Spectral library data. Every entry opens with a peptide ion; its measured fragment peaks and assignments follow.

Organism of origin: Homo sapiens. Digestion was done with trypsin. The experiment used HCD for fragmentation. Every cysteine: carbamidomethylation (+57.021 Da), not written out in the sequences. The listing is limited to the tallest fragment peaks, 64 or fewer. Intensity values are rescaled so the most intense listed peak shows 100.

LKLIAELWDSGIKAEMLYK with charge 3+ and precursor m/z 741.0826
MZ=129.103|INT=100.00 y1-H2O+
MZ=130.087|INT=7.10 y1-NH3+
MZ=136.076|INT=8.30 Y immonium
MZ=147.114|INT=11.40 y1+
MZ=159.092|INT=5.66 W immonium
MZ=185.129|INT=4.75 IA internal
MZ=197.166|INT=7.63
MZ=199.181|INT=8.26 LI-CO internal
MZ=201.087|INT=5.69 AE internal
MZ=224.177|INT=2.01 b2-H2O+
MZ=225.161|INT=4.13 b2-NH3+
MZ=227.176|INT=9.08 LI internal
MZ=242.163|INT=1.66
MZ=242.187|INT=34.25 b2+
MZ=270.182|INT=16.10
MZ=292.166|INT=1.63 y2-H2O+
MZ=298.215|INT=4.52 LIA internal
MZ=310.178|INT=21.72 y2+
MZ=314.172|INT=13.72 IAE internal
MZ=337.261|INT=7.78 b3-H2O+
MZ=355.271|INT=27.12 b3+
MZ=383.267|INT=11.94
MZ=399.261|INT=2.49
MZ=415.197|INT=1.92 LWD internal
MZ=423.260|INT=4.75 y3+
MZ=426.197|INT=2.09
MZ=426.310|INT=2.51 KLIA internal
MZ=427.256|INT=14.59 LIAE internal
MZ=440.362|INT=2.19 a4+
MZ=468.355|INT=4.77 b4+
MZ=540.335|INT=1.61
MZ=554.304|INT=5.12 y4+
MZ=570.312|INT=10.31 y10++
MZ=570.813|INT=10.83 y10++ iso1
MZ=573.313|INT=2.58
MZ=613.339|INT=4.45
MZ=615.288|INT=1.93
MZ=668.442|INT=1.70 b6+
MZ=703.393|INT=9.58 y18+++
MZ=712.869|INT=2.00
MZ=720.868|INT=10.84 y12++
MZ=736.371|INT=4.35 y6-H2O+
MZ=754.385|INT=11.00 y6+
MZ=777.401|INT=11.45 y13++
MZ=781.519|INT=2.27 b7+
MZ=841.938|INT=9.24 y14++
MZ=842.428|INT=10.89
MZ=843.947|INT=1.74
MZ=877.449|INT=32.79 y15++
MZ=882.474|INT=9.24 y7+
MZ=933.991|INT=18.35 y16++
MZ=934.493|INT=25.34 y16++ iso1
MZ=982.024|INT=2.04 y17-NH3++
MZ=990.534|INT=27.20 y17++
MZ=995.548|INT=4.75 y8+
MZ=1052.583|INT=6.40 y9+
MZ=1054.606|INT=1.90
MZ=1131.564|INT=1.62
MZ=1139.610|INT=10.25 y10+
MZ=1254.652|INT=13.38 y11+
MZ=1427.732|INT=1.79
MZ=1440.734|INT=16.17 y12+
MZ=1553.818|INT=2.09 y13+
MZ=1557.829|INT=1.64
Confidence: 99%

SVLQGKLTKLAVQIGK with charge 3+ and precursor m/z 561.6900
MZ=110.071|INT=8.14
MZ=114.092|INT=5.31
MZ=120.081|INT=16.02
MZ=129.102|INT=33.54 y1-H2O+
MZ=130.086|INT=5.86 y1-NH3+
MZ=131.118|INT=6.10
MZ=136.076|INT=6.79
MZ=147.113|INT=9.00 y1+
MZ=159.113|INT=100.00 y3++
MZ=185.165|INT=5.99
MZ=186.123|INT=7.21 y2-H2O+
MZ=187.108|INT=38.96 b2+
MZ=201.123|INT=5.97
MZ=204.134|INT=13.82 y2+
MZ=225.123|INT=3.27
MZ=228.134|INT=3.66 VQ internal
MZ=229.118|INT=11.35
MZ=233.164|INT=3.91
MZ=242.149|INT=13.83 LQ internal
MZ=244.165|INT=5.65
MZ=270.639|INT=7.84
MZ=296.149|INT=7.54
MZ=299.171|INT=6.50 LQG internal
MZ=300.155|INT=17.37
MZ=300.191|INT=4.17 b3+
MZ=317.218|INT=12.73 y3+
MZ=324.145|INT=25.07
MZ=348.666|INT=6.22
MZ=363.218|INT=4.64
MZ=372.261|INT=5.87
MZ=373.185|INT=3.97
MZ=403.110|INT=4.62
MZ=421.197|INT=3.22
MZ=427.267|INT=4.98 y4-H2O+
MZ=428.251|INT=4.66 b4+
MZ=445.277|INT=5.70 y4+
MZ=499.656|INT=13.49 y14+++
MZ=540.343|INT=3.31
MZ=544.305|INT=8.22
MZ=568.267|INT=10.69
MZ=585.293|INT=3.76
MZ=615.382|INT=17.53 y6+
MZ=628.407|INT=19.57 y12++
MZ=641.416|INT=3.23
MZ=659.334|INT=7.75
MZ=674.384|INT=5.33
MZ=683.430|INT=6.95 y13-H2O++
MZ=683.926|INT=18.85 b13++
MZ=692.437|INT=13.96 y13++
MZ=696.323|INT=17.42
MZ=698.314|INT=3.74
MZ=725.431|INT=28.15
MZ=728.465|INT=12.82 y7+
MZ=731.464|INT=3.83 b14-H2O++
MZ=748.979|INT=44.70 y14++
MZ=756.350|INT=3.14
MZ=769.497|INT=3.33
MZ=773.379|INT=10.23
MZ=774.364|INT=24.79
MZ=795.391|INT=12.12
MZ=887.449|INT=9.41
MZ=934.541|INT=4.09
MZ=957.609|INT=5.29 y9+
MZ=1070.688|INT=4.08 y10+
Confidence: 99%